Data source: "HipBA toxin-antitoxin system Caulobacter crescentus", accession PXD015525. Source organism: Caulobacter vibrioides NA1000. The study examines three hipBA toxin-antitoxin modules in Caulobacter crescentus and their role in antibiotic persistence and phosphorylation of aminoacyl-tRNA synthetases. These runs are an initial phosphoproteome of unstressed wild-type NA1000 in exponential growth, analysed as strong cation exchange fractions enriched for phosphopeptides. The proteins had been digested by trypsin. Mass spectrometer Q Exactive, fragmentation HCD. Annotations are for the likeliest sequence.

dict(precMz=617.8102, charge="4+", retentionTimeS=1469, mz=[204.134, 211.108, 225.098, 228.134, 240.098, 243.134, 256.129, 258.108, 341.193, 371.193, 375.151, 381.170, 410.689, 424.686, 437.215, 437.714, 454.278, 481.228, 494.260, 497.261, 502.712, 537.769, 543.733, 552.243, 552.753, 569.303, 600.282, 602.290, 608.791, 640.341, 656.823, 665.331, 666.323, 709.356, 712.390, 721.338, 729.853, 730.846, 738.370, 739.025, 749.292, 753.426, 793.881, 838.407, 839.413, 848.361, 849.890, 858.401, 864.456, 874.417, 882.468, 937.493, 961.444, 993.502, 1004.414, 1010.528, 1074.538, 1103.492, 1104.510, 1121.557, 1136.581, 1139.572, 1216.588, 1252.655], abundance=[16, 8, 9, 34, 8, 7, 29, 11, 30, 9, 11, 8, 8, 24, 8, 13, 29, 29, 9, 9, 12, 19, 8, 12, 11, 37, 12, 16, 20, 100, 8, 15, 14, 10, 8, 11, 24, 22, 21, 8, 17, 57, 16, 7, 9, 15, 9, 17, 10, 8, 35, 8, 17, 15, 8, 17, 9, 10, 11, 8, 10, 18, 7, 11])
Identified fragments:
204.134 → y2
341.193 → y3
454.278 → y4
569.303 → y5
640.341 → y6
753.426 → y7
882.468 → y8
1010.528 → y9
1139.572 → y10
1252.655 → y11
709.356 → y19^3
738.370 → y20^3
256.129 → b2
1004.414 → b9
502.712 → b9^2
1103.492 → b10
552.243 → b10^2
608.791 → b11^2
665.331 → b12^2
729.853 → b13^2
793.881 → b14^2
858.401 → b15^2
864.456 → y8-H2O
993.502 → y9-NH3
1121.557 → y10-H2O
543.733 → b10-NH3^2
656.823 → b12-NH3^2
721.338 → b13-NH3^2
849.890 → b15-NH3^2
228.134 → a2
240.098 → internal EQ-H2O
243.134 → internal LE
258.108 → internal EQ
371.193 → internal LEQ
437.215 → internal ADLH
Peptide: (fo)-NISGTNHDHVLLEQELADLHGK
ID confidence: possible, 55%
Runners-up: NISGT(fo)NHDHVLLEQELADLHGK (unlikely, 5%)
Positional isomers that this scan does not fully resolve.